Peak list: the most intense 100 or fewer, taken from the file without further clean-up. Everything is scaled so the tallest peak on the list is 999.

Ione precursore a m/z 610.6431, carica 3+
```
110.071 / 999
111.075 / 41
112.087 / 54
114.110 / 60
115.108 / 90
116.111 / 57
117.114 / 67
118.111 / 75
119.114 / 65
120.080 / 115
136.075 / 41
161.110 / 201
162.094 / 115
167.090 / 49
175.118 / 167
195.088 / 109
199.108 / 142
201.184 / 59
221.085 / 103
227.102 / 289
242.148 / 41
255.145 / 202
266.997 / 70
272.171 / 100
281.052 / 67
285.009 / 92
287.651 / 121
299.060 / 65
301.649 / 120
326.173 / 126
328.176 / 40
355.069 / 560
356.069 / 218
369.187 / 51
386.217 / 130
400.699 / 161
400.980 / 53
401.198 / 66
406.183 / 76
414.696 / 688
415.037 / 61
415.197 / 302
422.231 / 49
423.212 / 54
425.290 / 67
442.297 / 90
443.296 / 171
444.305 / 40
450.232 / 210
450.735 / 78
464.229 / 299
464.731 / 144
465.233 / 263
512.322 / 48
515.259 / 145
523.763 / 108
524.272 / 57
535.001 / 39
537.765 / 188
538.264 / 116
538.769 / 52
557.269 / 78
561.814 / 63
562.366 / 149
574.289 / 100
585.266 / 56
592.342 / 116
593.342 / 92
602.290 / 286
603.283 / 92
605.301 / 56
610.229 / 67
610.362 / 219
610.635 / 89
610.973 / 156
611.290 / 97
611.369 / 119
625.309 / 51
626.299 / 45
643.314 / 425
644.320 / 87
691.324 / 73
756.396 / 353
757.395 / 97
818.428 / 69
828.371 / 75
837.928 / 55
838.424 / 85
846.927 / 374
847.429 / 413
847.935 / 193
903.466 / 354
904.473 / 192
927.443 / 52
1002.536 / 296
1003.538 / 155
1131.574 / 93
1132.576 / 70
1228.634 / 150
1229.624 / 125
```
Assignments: y1 = 175.118, y2 = 272.171, y3 = 386.217, y4 = 515.259, y5 = 643.314, y6 = 756.396, y7 = 903.466, y8 = 1002.536, y9 = 1131.574, y10 = 1228.634, y13++ = 818.428, y14++ = 846.927, b2 = 195.088, b5 = 602.290, b5++ = 301.649, b7 = 828.371, b7++ = 414.696, b8 = 927.443, b8++ = 464.229, b9++ = 537.765, y2-NH3 = 255.145, y3-NH3 = 369.187, y5-H2O = 625.309, y5-NH3 = 626.299, y14-H2O++ = 837.928, y14-NH3++ = 838.424, b5-NH3 = 585.266, b7-NH3++ = 406.183, a2 = 167.090, internal-PE-CO = 199.108, internal-PE = 227.102, internal-LQ = 242.148, internal-PEV = 326.173, internal-GNRH = 465.233, H immonium = 110.071, R-NH3 immonium = 112.087, F immonium = 120.080, H immonium 13C = 111.075, b7++ 13C = 415.197, b8++ 13C = 464.731, b9++ 13C = 538.264, b9++ 13C2 = 538.769, y5 13C = 644.320, y6 13C = 757.395, y14++ 13C = 847.429, y14++ 13C2 = 847.935, y7 13C = 904.473, y8 13C = 1003.538, y9 13C = 1132.576
Suggested sequence: HGNRHPEVFLQENPR, almost certain
Modified residues: none | Chemical formula: C79H120N28O23 | Calculated monoisotopic mass: 1828.9081 Da | Error: -0.4 ppm | Share of listed intensity explained: 63% | Precursor neutral mass: 1828.907 Da | Order not shown by the fragments: N3-H5

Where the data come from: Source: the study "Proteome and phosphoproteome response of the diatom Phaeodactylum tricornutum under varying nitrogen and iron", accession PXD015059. Recorded for this sample: organism: Phaeodactylum tricornutum; material: cells. Cleavage enzyme: trypsin. These spectra were measured on LTQ Orbitrap Velos.